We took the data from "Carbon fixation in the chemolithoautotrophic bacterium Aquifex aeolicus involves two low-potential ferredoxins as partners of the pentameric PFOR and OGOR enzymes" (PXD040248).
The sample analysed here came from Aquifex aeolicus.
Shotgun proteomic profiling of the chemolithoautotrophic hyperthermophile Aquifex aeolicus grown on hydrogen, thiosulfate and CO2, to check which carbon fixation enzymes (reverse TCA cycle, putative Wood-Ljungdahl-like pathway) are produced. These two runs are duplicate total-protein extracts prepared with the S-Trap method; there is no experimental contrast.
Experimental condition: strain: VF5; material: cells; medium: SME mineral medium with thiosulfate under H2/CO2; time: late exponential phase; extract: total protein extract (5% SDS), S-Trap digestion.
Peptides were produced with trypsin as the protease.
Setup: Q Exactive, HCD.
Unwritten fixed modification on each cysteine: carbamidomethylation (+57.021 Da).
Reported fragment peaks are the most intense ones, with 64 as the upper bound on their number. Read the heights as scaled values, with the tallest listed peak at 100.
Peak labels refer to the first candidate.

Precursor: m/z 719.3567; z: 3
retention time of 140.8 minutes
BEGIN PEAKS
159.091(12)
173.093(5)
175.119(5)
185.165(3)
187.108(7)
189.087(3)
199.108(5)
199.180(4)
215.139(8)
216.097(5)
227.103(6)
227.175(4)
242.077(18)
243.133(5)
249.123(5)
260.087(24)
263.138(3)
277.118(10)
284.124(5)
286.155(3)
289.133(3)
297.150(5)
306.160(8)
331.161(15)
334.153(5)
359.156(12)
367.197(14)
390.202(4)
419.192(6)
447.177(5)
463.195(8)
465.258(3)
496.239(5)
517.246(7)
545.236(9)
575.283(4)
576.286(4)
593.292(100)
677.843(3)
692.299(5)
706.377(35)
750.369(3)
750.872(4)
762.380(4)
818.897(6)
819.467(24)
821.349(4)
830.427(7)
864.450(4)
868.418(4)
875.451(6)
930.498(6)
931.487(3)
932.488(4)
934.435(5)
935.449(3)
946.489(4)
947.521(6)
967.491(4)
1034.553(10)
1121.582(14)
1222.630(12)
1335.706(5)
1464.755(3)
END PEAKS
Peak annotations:
159.091,imm. W
189.087,TS internal
199.108,PE-CO internal
199.180,LL-CO internal
215.139,LT internal
216.097,SQ internal
227.103,PE internal
227.175,LL internal
242.077,b3-H2O
243.133,EL internal
249.123,FE-CO internal
260.087,b3
277.118,FE internal
284.124,PEG internal
286.155,VW internal
297.150,y5++
306.160,WF-CO internal
331.161,a4
334.153,WF internal
359.156,b4
367.197,y3
390.202,FEL internal
463.195,WFE internal
465.258,y8-H2O++
496.239,y4
545.236,b5
575.283,y5-H2O
593.292,y5
692.299,b6
706.377,y6
819.467,y7
821.349,b7
930.498,y8-NH3
934.435,b8
947.521,y8
1034.553,y9
1121.582,y10
1222.630,y11
1335.706,y12
1464.755,y13
What it could be:
1) GSDVWFELTSSQLLPEGYK (confidence 99%)
Formula: C99H146N22O32 | Theoretical neutral mass: 2155.0474 Da | Precursor error: +0.4 ppm | Matched intensity: 80% | Bonds covered: 14 of 18 | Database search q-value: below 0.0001 | Protein: Isoleucine--tRNA ligase (ileS, O66651) | Location: 522-540 | Organism: Aquifex aeolicus | Measured neutral mass: 2155.048 Da | Order taken from the database: G1-D3, G17-K19